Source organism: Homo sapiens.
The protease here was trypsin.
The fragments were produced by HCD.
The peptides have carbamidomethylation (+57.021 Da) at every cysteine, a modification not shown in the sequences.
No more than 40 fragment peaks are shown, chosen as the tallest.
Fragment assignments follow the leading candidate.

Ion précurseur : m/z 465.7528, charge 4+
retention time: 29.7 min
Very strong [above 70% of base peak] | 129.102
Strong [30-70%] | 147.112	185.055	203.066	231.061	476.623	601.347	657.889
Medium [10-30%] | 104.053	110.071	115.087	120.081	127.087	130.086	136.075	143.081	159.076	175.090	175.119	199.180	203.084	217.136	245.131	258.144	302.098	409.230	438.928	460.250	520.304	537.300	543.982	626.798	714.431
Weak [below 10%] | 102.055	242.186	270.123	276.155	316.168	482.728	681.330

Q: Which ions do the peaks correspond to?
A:
102.055 → E immonium
104.053 → M immonium
129.102 → y_1-H2O
130.086 → y_1-NH3
147.112 → y_1
175.090 → AM-CO internal
203.066 → a_2
203.084 → AM internal
217.136 → ML-CO internal
231.061 → b_2
242.186 → LK internal
245.131 → ML internal
258.144 → y_2-H2O
276.155 → y_2
302.098 → b_3
316.168 → AML internal
438.928 → y_12 3+
476.623 → y_13 3+
520.304 → y_14 3+
537.300 → y_10 2+
543.982 → y_15 3+
601.347 → y_11 2+
657.889 → y_12 2+
714.431 → y_13 2+

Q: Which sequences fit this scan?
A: DDAMLLKGKGDKAQIEK
Match probability: 99%
Other candidates: none in contention

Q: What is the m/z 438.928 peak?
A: m/z 438.928 is y_12 3+: the last 12 residues (LKGKGDKAQIEK), charge 3+.

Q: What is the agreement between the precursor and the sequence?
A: The theoretical m/z is 465.7528, which gives an error of -0.1 ppm.

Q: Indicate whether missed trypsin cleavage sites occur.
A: The peptide has 3, after K7, K9 and K12.

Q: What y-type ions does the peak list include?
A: y1, y2, y10, y11, y12, y13, y14 and y15.